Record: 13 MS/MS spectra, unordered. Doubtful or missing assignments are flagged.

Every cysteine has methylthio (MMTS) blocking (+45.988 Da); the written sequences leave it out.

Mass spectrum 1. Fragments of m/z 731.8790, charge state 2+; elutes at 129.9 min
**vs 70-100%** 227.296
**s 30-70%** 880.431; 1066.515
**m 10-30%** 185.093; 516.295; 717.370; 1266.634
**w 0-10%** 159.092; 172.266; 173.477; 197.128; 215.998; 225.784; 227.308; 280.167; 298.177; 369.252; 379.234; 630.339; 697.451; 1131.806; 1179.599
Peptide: VPSIWYSNPPFR - near certain, 99%
Formula: C71H99N17O17; Bond coverage: 7 of 11; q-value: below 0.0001
Identified fragments: {"1066.515": "y8", "880.431": "y7", "1266.634": "y10", "717.370": "y6", "516.295": "y4", "185.093": "PS internal", "298.177": "PSI internal", "280.167": "PSI-18 internal", "1179.599": "y9", "379.234": "b4-18", "630.339": "y5", "197.128": "b2", "159.092": "immonium W"}

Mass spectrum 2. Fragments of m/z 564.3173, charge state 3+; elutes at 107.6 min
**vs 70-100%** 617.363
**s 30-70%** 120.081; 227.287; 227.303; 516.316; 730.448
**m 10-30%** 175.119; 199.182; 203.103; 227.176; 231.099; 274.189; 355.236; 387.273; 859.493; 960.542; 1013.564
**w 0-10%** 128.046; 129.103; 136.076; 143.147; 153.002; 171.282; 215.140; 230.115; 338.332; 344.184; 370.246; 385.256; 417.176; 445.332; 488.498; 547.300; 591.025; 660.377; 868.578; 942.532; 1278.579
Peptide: LLQTGFATEITELVR - near certain, 99%
Formula: C76H127N19O24; Bond coverage: 11 of 14; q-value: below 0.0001
Identified fragments: {"617.363": "y5", "730.448": "y6", "516.316": "y4", "120.081": "immonium F", "199.182": "a2", "387.273": "y3", "859.493": "y7", "175.119": "y1", "203.103": "TE-28 internal", "274.189": "y2", "960.542": "y8", "231.099": "TE internal", "227.176": "b2", "355.236": "b3", "1013.564": "y9-18", "660.377": "b6", "370.246": "y3-17", "215.140": "IT internal", "344.184": "TEI internal", "230.115": "QT internal", "942.532": "y8-18"}

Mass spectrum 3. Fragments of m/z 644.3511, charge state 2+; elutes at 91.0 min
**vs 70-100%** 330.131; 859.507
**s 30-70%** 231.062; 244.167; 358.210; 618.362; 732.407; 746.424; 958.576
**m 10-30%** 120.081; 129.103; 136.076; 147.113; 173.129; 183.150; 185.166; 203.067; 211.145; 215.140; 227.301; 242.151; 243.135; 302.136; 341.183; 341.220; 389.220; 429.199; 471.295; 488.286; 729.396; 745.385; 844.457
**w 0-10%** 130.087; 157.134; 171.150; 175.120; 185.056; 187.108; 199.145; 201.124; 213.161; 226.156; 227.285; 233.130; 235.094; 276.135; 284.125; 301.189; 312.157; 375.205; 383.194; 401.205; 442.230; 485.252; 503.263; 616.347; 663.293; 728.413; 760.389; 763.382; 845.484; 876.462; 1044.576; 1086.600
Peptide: DDVVIQFINPK - near certain, 99%
Formula: C59H94N14O18; Bond coverage: 9 of 10; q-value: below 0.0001
Identified fragments: {"330.131": "b3", "859.507": "y7", "244.167": "y2", "358.210": "y3", "231.062": "b2", "958.576": "y8", "746.424": "y6", "618.362": "y5", "429.199": "b4", "302.136": "a3", "389.220": "IQF internal", "129.103": "y1-18", "341.183": "y3-17", "242.151": "IQ internal", "729.396": "y6-17", "147.113": "y1", "120.081": "immonium F", "471.295": "y4", "203.067": "a2", "341.220": "VIQ internal", "185.166": "VI-28 internal", "488.286": "VIQF internal", "226.156": "y2-18", "171.150": "VV-28 internal", "213.161": "VI internal", "130.087": "y1-17", "199.145": "VV internal", "276.135": "QF internal", "503.263": "QFIN internal", "375.205": "FIN internal", "401.205": "a4"}

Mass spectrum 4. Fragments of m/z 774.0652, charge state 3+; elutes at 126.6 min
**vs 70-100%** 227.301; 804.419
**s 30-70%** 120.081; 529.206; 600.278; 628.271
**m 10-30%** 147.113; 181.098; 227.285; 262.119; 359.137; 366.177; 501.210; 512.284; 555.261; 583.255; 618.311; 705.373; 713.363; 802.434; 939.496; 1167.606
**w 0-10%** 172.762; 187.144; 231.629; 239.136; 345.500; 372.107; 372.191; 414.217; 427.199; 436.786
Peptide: [Gln->pyro-Glu]-QLFNNIPTLEDLHALGDEGLK - very likely, 90%
Formula: C104H162N26O34; Bond coverage: 9 of 20; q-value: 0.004
Identified fragments: {"804.419": "y15^2", "120.081": "immonium F", "600.278": "b5", "939.496": "y9", "583.255": "b5-17", "713.363": "b6", "1167.606": "y11", "802.434": "y8", "366.177": "DLH internal", "147.113": "y1", "618.311": "y6", "705.373": "y13^2", "262.119": "FN internal", "372.191": "b3"}

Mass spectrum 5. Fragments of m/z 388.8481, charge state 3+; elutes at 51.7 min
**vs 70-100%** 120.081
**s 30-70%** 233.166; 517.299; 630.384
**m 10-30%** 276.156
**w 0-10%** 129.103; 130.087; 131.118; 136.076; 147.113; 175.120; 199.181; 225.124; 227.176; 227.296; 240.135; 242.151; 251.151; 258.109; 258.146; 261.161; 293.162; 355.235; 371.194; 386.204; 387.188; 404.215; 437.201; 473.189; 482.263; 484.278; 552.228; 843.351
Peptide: ALHQYDCLR - very likely, 90%
Formula: C49H77N15O14S2; Bond coverage: 4 of 8; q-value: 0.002
Identified fragments: {"437.201": "y3", "136.076": "immonium Y", "175.120": "y1", "552.228": "y4", "843.351": "y6"}

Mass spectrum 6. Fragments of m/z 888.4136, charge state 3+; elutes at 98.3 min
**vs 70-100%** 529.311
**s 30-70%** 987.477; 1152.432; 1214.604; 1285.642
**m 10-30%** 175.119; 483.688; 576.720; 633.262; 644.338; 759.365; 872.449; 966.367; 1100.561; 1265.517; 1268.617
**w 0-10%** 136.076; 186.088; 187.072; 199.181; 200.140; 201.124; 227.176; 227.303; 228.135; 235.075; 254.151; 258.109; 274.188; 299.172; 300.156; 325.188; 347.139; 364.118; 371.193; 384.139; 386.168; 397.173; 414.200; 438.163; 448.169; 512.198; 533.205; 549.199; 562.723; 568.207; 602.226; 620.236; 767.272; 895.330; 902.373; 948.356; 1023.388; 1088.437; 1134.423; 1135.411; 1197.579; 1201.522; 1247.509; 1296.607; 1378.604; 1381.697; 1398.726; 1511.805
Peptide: M[Oxidation]SEGQAM[Oxidation]QAGELIANLDLDDPSAVR - near certain, 99%
Formula: C108H179N31O43S2; Bond coverage: 20 of 24; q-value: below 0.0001
Identified fragments: {"529.311": "y5", "987.477": "y9", "1152.432": "b11", "1285.642": "y12", "1214.604": "y11", "872.449": "y8", "759.365": "y7", "1265.517": "b12", "644.338": "y6", "1100.561": "y10", "966.367": "b9", "1268.617": "y12-17", "175.119": "y1", "767.272": "b7", "1398.726": "y13", "895.330": "b8", "186.088": "GQ internal", "549.199": "b5", "620.236": "b6", "235.075": "b2", "187.072": "EG internal", "1023.388": "b10", "364.118": "b3", "300.156": "GEL internal", "1197.579": "y11-17", "299.172": "IAN internal", "1201.522": "b12-64", "228.135": "NL internal", "1088.437": "b11-64", "1247.509": "b12-18", "199.181": "LI-28 internal", "200.140": "NL-28 internal", "1381.697": "y13-17", "274.188": "y2", "1378.604": "b13", "258.109": "AGE internal", "1134.423": "b11-18", "386.168": "EGQA internal", "1135.411": "b11-17", "902.373": "b9-64", "227.176": "LI internal", "347.139": "QAM[Oxidation] internal", "414.200": "ANLD internal", "371.193": "AGEL internal", "948.356": "b9-18", "602.226": "b6-18", "1511.805": "y14"}

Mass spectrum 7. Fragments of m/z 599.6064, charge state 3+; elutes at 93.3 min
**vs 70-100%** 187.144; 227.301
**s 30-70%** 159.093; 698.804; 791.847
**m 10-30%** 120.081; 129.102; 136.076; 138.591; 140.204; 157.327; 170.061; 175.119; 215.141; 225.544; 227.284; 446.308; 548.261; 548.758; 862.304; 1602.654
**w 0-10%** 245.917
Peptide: TIWGEDCLEFRPER - very likely, 90%
Formula: C78H117N21O24S2; Bond coverage: 4 of 13; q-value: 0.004
Identified fragments: {"187.144": "a2", "791.847": "y12^2", "159.093": "immonium W", "698.804": "b11^2", "120.081": "immonium F", "175.119": "y1", "548.758": "y8^2 isotope", "548.261": "y8^2", "215.141": "b2"}

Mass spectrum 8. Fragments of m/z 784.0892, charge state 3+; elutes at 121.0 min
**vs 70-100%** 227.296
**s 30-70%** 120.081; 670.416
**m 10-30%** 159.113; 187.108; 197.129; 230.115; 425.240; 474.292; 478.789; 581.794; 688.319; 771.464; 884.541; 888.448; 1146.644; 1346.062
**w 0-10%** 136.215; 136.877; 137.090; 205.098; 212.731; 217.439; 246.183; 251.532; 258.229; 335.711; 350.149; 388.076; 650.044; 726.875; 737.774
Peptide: SVLGFQPTTSSVDFLTPVLDVK - very likely, 90%
Formula: C108H172N24O34; Bond coverage: 7 of 21; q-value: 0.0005
Identified fragments: {"670.416": "y6", "120.081": "immonium F", "159.113": "a2", "425.240": "PVLD internal", "771.464": "y7", "187.108": "b2", "474.292": "y4", "197.129": "PV internal", "1146.644": "y10", "884.541": "y8", "246.183": "y2", "205.098": "GF internal", "335.711": "y6^2"}

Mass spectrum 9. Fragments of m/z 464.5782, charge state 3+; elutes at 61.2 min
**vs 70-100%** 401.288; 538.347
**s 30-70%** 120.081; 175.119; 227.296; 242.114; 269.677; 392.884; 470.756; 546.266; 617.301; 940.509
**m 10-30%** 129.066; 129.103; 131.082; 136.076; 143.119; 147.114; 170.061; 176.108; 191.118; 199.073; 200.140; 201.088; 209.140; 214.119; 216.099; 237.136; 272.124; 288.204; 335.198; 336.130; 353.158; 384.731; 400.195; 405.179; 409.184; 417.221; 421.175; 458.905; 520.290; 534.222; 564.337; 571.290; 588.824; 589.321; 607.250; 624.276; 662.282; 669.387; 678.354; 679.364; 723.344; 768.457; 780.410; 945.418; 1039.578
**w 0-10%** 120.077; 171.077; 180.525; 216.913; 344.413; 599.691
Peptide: TNHVGDVMHLLR - near certain, 99%
Formula: C59H98N20O17S; Bond coverage: 9 of 11; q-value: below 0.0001
Identified fragments: {"538.347": "y4", "401.288": "y3", "269.677": "y4^2", "470.756": "y8^2", "940.509": "y8", "175.119": "y1", "392.884": "y10^3", "353.158": "b3", "669.387": "y5", "288.204": "y2", "209.140": "HV-28 internal", "409.184": "HVGD internal", "624.276": "b6", "520.290": "y9^2", "589.321": "y10^2 isotope", "237.136": "HV internal", "272.124": "VGD internal", "335.198": "y5^2", "216.099": "b2", "723.344": "b7", "336.130": "b3-17", "607.250": "b6-17", "1039.578": "y9", "588.824": "y10^2", "458.905": "parent-17^3", "384.731": "y6^2", "768.457": "y6", "199.073": "b2-17"}

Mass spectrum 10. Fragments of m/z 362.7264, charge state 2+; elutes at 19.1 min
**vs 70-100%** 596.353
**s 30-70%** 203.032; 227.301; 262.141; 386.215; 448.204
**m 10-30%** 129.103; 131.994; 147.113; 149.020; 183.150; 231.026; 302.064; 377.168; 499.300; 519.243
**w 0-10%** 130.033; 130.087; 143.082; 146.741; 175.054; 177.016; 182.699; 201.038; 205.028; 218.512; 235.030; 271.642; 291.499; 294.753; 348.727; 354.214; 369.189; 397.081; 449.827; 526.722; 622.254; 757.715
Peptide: KHGVVGK - likely, 75%
Identified fragments: {"596.353": "y6", "129.103": "y1-18", "147.113": "y1", "354.214": "parent-17^2", "130.087": "y1-17"}

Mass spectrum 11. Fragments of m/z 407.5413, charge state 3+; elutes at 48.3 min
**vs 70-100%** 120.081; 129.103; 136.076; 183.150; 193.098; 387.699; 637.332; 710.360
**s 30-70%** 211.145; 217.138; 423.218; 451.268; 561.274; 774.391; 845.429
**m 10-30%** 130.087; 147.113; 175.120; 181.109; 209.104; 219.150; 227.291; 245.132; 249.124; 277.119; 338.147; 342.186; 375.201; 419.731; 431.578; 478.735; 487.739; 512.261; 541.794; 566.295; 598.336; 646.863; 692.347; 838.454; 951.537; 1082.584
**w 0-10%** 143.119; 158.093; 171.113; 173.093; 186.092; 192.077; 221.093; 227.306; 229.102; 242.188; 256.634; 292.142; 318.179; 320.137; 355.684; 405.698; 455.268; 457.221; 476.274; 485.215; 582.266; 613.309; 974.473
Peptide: VFEAHADYIR - near certain, 99%
Formula: C56H81N15O16; Bond coverage: 8 of 9; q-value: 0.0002
Identified fragments: {"120.081": "immonium F", "136.076": "immonium Y", "637.332": "y5", "387.699": "y6^2", "561.274": "y9^2", "845.429": "y7", "774.391": "y6", "423.218": "y7^2", "451.268": "y3", "566.295": "y4", "219.150": "a2", "209.104": "AH internal", "175.120": "y1", "249.124": "FE-28 internal", "277.119": "FE internal", "478.735": "y8-18^2", "487.739": "y8^2", "181.109": "AH-28 internal", "338.147": "EAH internal", "320.137": "EAH-18 internal", "974.473": "y8", "158.093": "y1-17", "485.215": "FEAH internal"}

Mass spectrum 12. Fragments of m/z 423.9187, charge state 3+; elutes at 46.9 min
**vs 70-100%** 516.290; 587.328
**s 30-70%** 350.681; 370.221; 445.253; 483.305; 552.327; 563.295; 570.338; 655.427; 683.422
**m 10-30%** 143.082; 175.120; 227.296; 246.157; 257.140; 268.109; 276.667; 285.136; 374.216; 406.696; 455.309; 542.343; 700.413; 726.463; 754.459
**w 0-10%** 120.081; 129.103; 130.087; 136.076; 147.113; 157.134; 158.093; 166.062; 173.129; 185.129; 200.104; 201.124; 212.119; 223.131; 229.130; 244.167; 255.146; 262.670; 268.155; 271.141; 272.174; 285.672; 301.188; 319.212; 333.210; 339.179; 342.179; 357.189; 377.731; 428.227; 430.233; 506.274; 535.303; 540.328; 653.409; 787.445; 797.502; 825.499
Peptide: RVNLSLAAAQAR - near certain, 99%
Formula: C53H96N20O16; Bond coverage: 9 of 11; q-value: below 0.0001
Identified fragments: {"516.290": "y5", "587.328": "y6", "570.338": "b5", "445.253": "y4", "552.327": "b5-18", "683.422": "b6", "370.221": "b3", "655.427": "a6", "483.305": "b4", "374.216": "y3", "276.667": "b5-18^2", "700.413": "y7", "754.459": "b7", "175.120": "y1", "143.082": "AA internal", "542.343": "a5", "455.309": "a4", "726.463": "a7", "246.157": "y2", "120.081": "b2-17^2", "200.104": "AQ internal", "173.129": "LS-28 internal", "357.189": "y3-17", "285.672": "b5^2", "229.130": "y2-17", "825.499": "b8", "158.093": "y1-17", "223.131": "y4^2", "333.210": "b6-18^2", "185.129": "LA internal", "797.502": "a8", "157.134": "LA-28 internal", "787.445": "y8", "271.141": "AAQ internal", "428.227": "y4-17", "342.179": "AAAQ internal", "201.124": "LS internal", "377.731": "b7^2"}

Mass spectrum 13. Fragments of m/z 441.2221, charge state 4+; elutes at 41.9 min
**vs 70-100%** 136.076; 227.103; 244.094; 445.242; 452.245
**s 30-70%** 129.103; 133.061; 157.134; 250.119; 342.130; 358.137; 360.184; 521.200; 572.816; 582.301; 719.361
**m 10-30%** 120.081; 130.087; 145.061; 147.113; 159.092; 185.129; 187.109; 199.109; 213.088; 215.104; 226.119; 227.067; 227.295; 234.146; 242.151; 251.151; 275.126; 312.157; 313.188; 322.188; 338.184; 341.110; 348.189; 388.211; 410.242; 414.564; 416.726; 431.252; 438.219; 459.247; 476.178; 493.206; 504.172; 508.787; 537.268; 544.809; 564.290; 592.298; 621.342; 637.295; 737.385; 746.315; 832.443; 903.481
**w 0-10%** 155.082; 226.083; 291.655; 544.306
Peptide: RNPSHWPIHPSDYR - toss-up, 45%; alternatively VFKGSTFDPDAYVTSK - long shot, 5%
More than one peptide fits the precursor and some of the fragments.
Identified fragments (best match): {"136.076": "immonium Y", "338.184": "y2", "159.092": "immonium W", "637.295": "y5", "592.298": "b5", "438.219": "b7^2"}

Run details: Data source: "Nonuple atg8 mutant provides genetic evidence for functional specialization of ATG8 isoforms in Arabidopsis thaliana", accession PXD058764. Species of origin: Arabidopsis thaliana. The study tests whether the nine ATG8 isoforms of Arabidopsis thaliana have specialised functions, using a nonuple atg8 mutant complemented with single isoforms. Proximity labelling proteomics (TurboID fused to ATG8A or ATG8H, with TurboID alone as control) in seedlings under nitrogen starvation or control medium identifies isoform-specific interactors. Sample details: strain: Col-0; material: seedlings, 7-day-old; extract: streptavidin pull-down of biotinylated proteins, on-bead trypsin digest. The digest was prepared with trypsin. Setup: Orbitrap Exploris 480, HCD.